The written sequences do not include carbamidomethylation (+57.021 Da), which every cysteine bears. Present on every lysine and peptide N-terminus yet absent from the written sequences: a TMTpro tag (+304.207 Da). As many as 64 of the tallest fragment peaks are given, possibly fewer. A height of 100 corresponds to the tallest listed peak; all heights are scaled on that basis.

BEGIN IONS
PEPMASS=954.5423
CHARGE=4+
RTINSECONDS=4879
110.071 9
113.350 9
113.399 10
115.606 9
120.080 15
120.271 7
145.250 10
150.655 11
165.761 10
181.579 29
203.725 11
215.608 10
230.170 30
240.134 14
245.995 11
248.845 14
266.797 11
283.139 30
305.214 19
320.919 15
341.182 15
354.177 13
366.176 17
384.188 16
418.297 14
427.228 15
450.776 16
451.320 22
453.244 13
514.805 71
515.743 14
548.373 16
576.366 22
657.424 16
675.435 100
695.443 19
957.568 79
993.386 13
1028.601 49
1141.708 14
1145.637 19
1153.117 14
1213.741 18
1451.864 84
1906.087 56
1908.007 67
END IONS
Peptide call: LASVPAGGAVAVSAAPGSAAPAAGSAPAAAEEKK
Assignment confidence: 0.90
Modifications: only the fixed ones
Formula: C149[13C]21H283N39[15N]6O52
Theoretical neutral mass: 3814.1410 Da
Precursor mass error: -0.2 ppm
Bond coverage: 9 of 33
Stretches of unproven order: A2-S3, P5-G8, V10-A20, P21-A26, P27-A30, E31-K33
Ion assignments: 451.320 y1 +K | 1141.708 y4 +EEK | 1451.864 y8 | 1906.087 y14 | 418.297 b1 +L | 576.366 b3 +AS | 675.435 b4 +V | 957.568 b8 | 1028.601 b9 +A | 657.424 b4-H2O | 548.373 a3 | 240.134 AAP internal | 283.139 PAGG internal | 354.177 PAGGA internal | 384.188 PGSAA internal | 453.244 PAGGAV internal | 305.214 tag ion

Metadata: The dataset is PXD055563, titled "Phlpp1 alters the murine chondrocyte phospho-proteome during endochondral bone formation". The sample originates from Mus musculus. Sample conditions: material: chondrocytes; extract: total protein (unenriched); fraction: 09. The protease here was trypsin. Instrument of acquisition: Orbitrap Fusion Lumos.